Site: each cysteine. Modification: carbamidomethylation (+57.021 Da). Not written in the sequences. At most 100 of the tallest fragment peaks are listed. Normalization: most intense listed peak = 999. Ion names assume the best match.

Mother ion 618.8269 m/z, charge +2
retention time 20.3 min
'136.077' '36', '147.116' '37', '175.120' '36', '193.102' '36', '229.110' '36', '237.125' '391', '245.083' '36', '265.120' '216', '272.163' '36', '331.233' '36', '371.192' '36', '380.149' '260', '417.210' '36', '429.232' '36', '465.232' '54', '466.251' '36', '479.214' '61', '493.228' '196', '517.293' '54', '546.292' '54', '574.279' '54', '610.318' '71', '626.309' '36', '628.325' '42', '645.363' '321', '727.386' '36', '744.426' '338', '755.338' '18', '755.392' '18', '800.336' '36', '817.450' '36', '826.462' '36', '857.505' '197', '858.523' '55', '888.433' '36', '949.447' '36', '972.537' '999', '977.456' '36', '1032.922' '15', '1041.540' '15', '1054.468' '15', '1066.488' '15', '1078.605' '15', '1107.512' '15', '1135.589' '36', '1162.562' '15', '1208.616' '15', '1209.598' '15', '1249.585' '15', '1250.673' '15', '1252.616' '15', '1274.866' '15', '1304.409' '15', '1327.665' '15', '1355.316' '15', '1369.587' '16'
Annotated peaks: {"147.116": "y1 +K", "331.233": "y3 +AL", "517.293": "y5 +DA", "645.363": "y6 +Q", "744.426": "y7 +V", "857.505": "y8 +L", "972.537": "y9 +D", "1135.589": "y10 +Y", "265.120": "b2 +TY", "380.149": "b3 +D", "493.228": "b4 +L", "977.456": "b9", "628.325": "y6-17", "727.386": "y7-17", "574.279": "b5-18", "237.125": "a2", "465.232": "a4", "610.318": "prec-17^2+", "371.192": "int DAAL", "136.077": "imm Y"}
Matches:
#1 TYDLVQDAALK (99%)
Mods: none | Molecular formula: C55H89N13O19

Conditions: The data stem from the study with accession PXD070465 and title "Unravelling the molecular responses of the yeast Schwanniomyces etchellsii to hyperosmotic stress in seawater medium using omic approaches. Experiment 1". Digest: trypsin. The spectra were recorded on TripleTOF 6600+.